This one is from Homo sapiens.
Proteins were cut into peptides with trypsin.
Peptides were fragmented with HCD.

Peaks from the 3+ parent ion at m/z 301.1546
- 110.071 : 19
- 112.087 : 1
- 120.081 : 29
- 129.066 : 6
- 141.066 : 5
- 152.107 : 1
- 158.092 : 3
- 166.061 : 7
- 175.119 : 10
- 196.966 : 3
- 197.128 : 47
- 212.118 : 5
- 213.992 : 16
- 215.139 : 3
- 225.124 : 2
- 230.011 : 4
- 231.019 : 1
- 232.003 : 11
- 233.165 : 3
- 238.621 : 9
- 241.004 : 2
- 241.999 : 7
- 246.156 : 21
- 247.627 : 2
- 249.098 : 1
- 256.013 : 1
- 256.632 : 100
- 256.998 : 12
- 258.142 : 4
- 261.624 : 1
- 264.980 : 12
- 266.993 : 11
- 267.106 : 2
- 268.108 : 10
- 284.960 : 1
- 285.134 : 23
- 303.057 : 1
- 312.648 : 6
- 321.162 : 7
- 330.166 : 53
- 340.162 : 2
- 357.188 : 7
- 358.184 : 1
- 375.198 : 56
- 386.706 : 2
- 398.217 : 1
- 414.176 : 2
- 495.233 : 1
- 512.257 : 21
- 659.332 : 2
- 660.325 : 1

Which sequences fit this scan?
#1 ELFHEAR - 0.99

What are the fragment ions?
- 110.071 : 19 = imm. H
- 112.087 : 1 = imm. R-NH3
- 120.081 : 29 = imm. F
- 129.066 : 6 = unknown
- 141.066 : 5 = unknown
- 152.107 : 1 = unknown
- 158.092 : 3 = y1-NH3
- 166.061 : 7 = unknown
- 175.119 : 10 = y1
- 196.966 : 3 = unknown
- 197.128 : 47 = unknown
- 212.118 : 5 = unknown
- 213.992 : 16 = unknown
- 215.139 : 3 = a2
- 225.124 : 2 = b2-H2O
- 230.011 : 4 = unknown
- 231.019 : 1 = unknown
- 232.003 : 11 = unknown
- 233.165 : 3 = unknown
- 238.621 : 9 = unknown
- 241.004 : 2 = unknown
- 241.999 : 7 = unknown
- 246.156 : 21 = y2
- 247.627 : 2 = y4-H2O^2
- 249.098 : 1 = int HE-H2O
- 256.013 : 1 = unknown
- 256.632 : 100 = y4^2
- 256.998 : 12 = unknown
- 258.142 : 4 = y6^3
- 261.624 : 1 = unknown
- 264.980 : 12 = unknown
- 266.993 : 11 = unknown
- 267.106 : 2 = int HE
- 268.108 : 10 = unknown
- 284.960 : 1 = unknown
- 285.134 : 23 = int FH
- 303.057 : 1 = unknown
- 312.648 : 6 = unknown
- 321.162 : 7 = y5-H2O^2
- 330.166 : 53 = y5^2
- 340.162 : 2 = unknown
- 357.188 : 7 = y3-H2O
- 358.184 : 1 = unknown
- 375.198 : 56 = y3
- 386.706 : 2 = y6^2
- 398.217 : 1 = int LFH
- 414.176 : 2 = int FHE
- 495.233 : 1 = y4-NH3
- 512.257 : 21 = y4
- 659.332 : 2 = unknown
- 660.325 : 1 = unknown